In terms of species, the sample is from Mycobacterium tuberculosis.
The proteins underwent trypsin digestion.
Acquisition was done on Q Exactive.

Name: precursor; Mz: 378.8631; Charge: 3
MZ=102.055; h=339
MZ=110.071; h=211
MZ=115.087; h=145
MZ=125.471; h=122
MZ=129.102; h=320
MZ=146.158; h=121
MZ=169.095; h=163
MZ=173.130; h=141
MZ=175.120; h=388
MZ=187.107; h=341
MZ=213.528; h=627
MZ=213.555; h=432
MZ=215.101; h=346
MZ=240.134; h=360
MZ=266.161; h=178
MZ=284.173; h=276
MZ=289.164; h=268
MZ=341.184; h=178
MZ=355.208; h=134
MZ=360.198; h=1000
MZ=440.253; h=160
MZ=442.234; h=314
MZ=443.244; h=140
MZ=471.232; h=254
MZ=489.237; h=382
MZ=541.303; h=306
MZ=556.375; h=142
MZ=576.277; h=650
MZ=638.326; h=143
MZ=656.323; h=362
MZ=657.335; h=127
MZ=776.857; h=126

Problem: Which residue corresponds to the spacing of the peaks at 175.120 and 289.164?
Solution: The interval measures 114.044 and matches asparagine (N), residue mass 114.043.

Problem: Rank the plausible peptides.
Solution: EKTVTSEANR
ID confidence: 99%

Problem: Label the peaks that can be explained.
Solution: a(1) (102.055), y(1) (175.120), b(2)-H2O (240.134), y(2) (289.164), b(3)-H2O (341.184), y(3) (360.198), b(4)-H2O (440.253), y(4)-H2O (471.232), b(5)-H2O (541.303), y(5) (576.277)

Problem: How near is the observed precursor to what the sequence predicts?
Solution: Calculated m/z: 378.8632; error: -0.2 ppm.

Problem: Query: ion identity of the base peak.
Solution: The signal at m/z 360.198 corresponds to y(3), namely the last 3 residues (ANR), charge 1+.

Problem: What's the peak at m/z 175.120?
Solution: m/z 175.120 represents y(1), namely the last residue (R), charge 1+.

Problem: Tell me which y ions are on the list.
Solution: y1, y2, y3 and y5.